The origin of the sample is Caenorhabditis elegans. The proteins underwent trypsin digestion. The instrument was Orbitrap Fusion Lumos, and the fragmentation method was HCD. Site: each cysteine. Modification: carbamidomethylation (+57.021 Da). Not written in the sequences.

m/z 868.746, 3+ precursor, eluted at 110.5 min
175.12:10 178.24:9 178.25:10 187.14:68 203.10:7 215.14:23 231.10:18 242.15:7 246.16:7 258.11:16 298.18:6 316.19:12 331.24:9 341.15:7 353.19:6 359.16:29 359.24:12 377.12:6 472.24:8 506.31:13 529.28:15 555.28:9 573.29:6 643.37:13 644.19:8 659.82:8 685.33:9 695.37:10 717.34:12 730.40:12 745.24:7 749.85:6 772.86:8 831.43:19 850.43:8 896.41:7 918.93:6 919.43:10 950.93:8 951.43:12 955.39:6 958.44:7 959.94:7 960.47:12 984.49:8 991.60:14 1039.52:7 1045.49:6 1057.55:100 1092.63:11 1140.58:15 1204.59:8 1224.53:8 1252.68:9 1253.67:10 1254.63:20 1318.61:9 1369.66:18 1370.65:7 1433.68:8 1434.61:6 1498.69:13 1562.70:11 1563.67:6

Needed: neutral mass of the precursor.
Result 2603.216 Da; calc: (m/z − 1.00728) × 3.

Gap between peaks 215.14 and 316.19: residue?
The observed gap, 101.05, agrees with the residue mass of threonine (T), 101.05.

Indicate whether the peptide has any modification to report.
Yes, report deamidation on N11 and oxidation on M13.

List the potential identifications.
TITEQIQEVEN(deam)NM(ox)PETSHFLAR
Confidence in the match: 95%

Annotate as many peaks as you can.
y9	1057.55
a2	187.14
int. TEQ	359.16
b2	215.14
y11-64	1254.63
y12-64	1369.66
int. TE	231.10
int. EQ	258.11
y10-64	1140.58
y9^2+	529.28
y13-64	1498.69
y5	643.37
y4	506.31
y3	359.24
y6	730.40
b3	316.19
y16-17^2+	951.43
y12^2+	717.34
y13	1562.70
y1	175.12
y11	1318.61
b5-18	555.28
y12-64^2+	685.33
y8-17^2+	472.24
y12	1433.68
y10	1204.59
y11^2+	659.82
y13-18^2+	772.86
y16-18^2+	950.93
y16^2+	959.94
y9-18	1039.52
int. QI	242.15
y2	246.16
int. TEQ-18	341.15
int. TE-28	203.10
b3-18	298.18
int. N(deam)NM(ox)	377.12
b5	573.29

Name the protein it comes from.
Vitellogenin-2 (vit-2, P05690), residues 338 to 359.

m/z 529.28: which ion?
What appears at m/z 529.28 is y9^2+, namely the last 9 residues (PETSHFLAR), charge 2+.

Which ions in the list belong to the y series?
y1, y2, y3, y4, y5, y6, y9, y10, y11, y12, y13 and y16.